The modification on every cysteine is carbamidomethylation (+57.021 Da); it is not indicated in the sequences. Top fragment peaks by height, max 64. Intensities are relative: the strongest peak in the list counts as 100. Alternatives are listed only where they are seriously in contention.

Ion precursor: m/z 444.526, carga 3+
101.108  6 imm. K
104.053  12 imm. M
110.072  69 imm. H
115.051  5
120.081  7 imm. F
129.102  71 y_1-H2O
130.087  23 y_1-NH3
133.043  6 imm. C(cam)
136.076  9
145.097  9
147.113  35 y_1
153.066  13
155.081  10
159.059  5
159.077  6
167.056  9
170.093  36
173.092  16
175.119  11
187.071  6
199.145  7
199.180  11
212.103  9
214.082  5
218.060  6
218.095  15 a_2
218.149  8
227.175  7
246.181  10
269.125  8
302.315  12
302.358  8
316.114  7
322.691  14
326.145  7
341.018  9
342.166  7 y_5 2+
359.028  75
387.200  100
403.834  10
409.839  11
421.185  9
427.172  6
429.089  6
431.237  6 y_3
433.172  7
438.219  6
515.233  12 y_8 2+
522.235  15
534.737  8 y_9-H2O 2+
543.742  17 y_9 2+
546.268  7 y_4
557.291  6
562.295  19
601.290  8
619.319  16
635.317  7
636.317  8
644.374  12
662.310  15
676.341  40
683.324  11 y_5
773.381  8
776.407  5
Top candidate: NMGCSVHDFHK
P(correct): 0.99
Not ruled out: -
Mods: only the fixed ones | Molecular formula: C55H82N18O17S2 | Cleavages seen: 6 of 10 | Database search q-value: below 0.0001 | Precursor neutral mass: 1330.556 Da | Residues the ladder does not order: N1-M2, C4-V6, F9-H10
Further peaks fit a co-eluting peptide: KDAELHITGGCK, 3+, precursor 443.56. Ions: y_4 = 421.185, y_5 = 522.235, b_5 = 557.291, y_6 = 635.317

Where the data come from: Sample organism: Giardia duodenalis assemblage B. Recorded for this sample: strain: WBC6; material: trophozoites; genotype: wild type (untransfected); medium: modified TYI-S-33. The proteins had been digested by trypsin. Fragmentation: HCD; instrument: Q Exactive HF.